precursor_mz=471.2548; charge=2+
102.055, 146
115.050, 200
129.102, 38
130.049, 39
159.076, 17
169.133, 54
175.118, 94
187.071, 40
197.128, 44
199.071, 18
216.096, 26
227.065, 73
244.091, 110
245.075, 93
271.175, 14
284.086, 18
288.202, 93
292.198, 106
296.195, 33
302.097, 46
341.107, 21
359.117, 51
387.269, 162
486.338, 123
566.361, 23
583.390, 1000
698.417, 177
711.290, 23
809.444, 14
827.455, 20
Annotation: 102.055 is imm(E) | 115.050 is b2 | 159.076 is int. GE-CO | 169.133 is int. PV-CO | 175.118 is y1 | 187.071 is int. GE | 197.128 is int. PV | 216.096 is a3 | 227.065 is int. ED-H2O | 244.091 is b3 | 245.075 is int. ED | 271.175 is y2-NH3 | 284.086 is int. GED-H2O | 288.202 is y2 | 292.198 is y5^2+ | 296.195 is int. PVV | 302.097 is int. GED | 341.107 is b4-H2O | 359.117 is b4 | 387.269 is y3 | 486.338 is y4 | 566.361 is y5-NH3 | 583.390 is y5 | 698.417 is y6 | 809.444 is y7-H2O | 827.455 is y7
Best hit: GGEDPVVIR
Chance of being right: 99%
PTMs: none | Theoretical neutral mass: 940.4978 Da | Intensity explained: 96% | Cleavages seen: 7 of 8 | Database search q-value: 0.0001 | From protein: Succinate dehydrogenase flavoprotein subunit (VC_2089, Q9KQB1) | Residues: 452-460 | Protein's organism: Vibrio cholerae | Neutral mass: 940.495 Da

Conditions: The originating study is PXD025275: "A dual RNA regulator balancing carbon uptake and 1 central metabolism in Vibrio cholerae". Sample source (organism): Vibrio cholerae O1 biovar El Tor str. N16961. Sample details: material: cell lysate immunoprecipitate; genotype: wild type with SPA-tagged vcdP over-expression plasmid; treatment: anti-FLAG pull-down; medium: LB; time: mid-log phase. Proteolysis: trypsin. Mass spectrometer Q Exactive Plus, fragmentation HCD.